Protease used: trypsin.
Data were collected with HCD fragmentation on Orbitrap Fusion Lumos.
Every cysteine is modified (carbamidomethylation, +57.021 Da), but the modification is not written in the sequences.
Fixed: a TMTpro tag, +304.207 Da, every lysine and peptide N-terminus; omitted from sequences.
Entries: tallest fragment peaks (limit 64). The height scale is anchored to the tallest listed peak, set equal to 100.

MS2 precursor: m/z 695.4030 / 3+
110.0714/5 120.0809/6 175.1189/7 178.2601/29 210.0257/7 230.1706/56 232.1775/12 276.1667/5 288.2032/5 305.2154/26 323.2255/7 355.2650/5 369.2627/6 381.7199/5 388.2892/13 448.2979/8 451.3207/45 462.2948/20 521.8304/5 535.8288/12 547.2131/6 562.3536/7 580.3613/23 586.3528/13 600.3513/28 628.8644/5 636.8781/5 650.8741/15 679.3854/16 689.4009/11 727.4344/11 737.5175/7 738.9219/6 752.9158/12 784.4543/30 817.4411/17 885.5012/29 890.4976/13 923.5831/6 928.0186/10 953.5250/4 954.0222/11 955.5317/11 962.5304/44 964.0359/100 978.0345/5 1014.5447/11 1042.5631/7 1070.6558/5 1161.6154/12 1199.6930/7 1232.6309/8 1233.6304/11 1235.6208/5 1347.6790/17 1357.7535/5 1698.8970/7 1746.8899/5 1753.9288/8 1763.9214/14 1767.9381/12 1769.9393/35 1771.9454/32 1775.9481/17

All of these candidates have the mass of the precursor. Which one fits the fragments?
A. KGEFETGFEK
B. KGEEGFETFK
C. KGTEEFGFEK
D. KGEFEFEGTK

The answer is A, KGEFETGFEK. Series b and y, matched ions: 21 for A, 9 for B, 13 for C and 14 for D.

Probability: 99%
Peaks accounted for:
451.32,y1
784.45,y4
885.50,y5
600.35,b5²⁺
305.22,tag ion
580.36,y2
462.29,b3²⁺
1347.68,y9
817.44,b9²⁺
679.39,b7²⁺
650.87,b6²⁺
752.92,b8²⁺
1161.62,y7
535.83,b4²⁺
727.43,y3
1014.54,y6
689.40,precursor-H2O³⁺
737.52,b1
562.35,y2-H2O
1199.69,b5
120.08,F immonium
369.26,b1²⁺
923.58,b3
1070.66,b4
1357.75,b7